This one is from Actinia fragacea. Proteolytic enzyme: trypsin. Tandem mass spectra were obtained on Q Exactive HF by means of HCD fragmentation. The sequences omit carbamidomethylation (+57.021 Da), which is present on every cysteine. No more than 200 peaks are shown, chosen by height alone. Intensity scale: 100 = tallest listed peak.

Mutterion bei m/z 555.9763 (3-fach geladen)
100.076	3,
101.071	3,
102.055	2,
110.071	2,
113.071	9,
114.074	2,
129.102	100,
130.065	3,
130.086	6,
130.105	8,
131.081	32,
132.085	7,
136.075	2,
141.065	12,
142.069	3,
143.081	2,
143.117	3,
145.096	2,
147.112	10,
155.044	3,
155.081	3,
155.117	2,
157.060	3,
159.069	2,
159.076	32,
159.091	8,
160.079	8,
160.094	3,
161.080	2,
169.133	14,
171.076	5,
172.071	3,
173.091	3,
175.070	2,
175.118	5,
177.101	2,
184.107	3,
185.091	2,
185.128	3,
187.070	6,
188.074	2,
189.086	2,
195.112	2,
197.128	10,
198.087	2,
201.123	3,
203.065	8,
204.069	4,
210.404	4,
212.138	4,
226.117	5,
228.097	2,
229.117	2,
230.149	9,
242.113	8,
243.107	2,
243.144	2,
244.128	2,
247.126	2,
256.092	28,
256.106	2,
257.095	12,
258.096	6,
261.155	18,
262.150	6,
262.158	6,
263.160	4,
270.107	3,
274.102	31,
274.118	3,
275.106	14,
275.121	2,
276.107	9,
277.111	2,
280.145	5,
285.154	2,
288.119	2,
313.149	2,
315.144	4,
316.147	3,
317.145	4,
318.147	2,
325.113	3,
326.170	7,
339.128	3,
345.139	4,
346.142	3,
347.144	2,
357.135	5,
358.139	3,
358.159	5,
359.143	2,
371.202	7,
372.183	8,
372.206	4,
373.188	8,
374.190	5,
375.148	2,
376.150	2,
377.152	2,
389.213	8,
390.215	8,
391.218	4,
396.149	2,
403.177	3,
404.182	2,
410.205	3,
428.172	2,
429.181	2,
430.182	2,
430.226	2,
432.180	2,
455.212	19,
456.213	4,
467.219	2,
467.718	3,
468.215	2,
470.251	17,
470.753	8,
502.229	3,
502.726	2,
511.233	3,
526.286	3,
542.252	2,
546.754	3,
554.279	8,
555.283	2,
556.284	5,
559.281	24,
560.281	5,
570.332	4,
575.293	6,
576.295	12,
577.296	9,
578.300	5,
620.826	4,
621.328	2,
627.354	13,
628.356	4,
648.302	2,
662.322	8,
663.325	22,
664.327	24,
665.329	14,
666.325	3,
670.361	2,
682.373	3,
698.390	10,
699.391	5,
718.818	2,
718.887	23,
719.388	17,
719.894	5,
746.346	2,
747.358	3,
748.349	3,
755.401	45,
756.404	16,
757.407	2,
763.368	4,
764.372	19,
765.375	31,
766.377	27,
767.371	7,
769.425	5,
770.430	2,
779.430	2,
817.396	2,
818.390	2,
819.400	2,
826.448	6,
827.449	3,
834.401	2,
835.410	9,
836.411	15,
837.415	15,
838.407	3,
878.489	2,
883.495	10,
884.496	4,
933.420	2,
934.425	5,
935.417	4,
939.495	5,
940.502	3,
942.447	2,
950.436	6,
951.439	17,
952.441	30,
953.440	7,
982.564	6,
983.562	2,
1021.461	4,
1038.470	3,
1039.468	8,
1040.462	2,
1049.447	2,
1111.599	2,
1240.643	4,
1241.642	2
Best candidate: TKPVEEVKPVPAESR [90%]
Mods: none
Calculated monoisotopic mass: 1664.9097 Da
Cleavages seen: 10 of 14
Measured neutral mass: 1664.907 Da
Peak labels: 102.055 imm(E), 175.118 y1, 212.138 b2-H2O, 230.149 b2, 262.150 y2, 280.145 y5²⁺, 542.252 y5-NH3, 559.281 y5, 560.281 y5 iso1, 620.826 y11²⁺, 621.328 y11²⁺ iso1, 670.361 y12²⁺, 718.887 y13²⁺, 719.388 y13²⁺ iso1, 719.894 y13²⁺ iso2, 755.401 y7, 756.404 y7 iso1, 757.407 y7 iso2, 883.495 y8, 884.496 y8 iso1, 982.564 y9, 983.562 y9 iso1, 1111.599 y10, 1240.643 y11, 1241.642 y11 iso1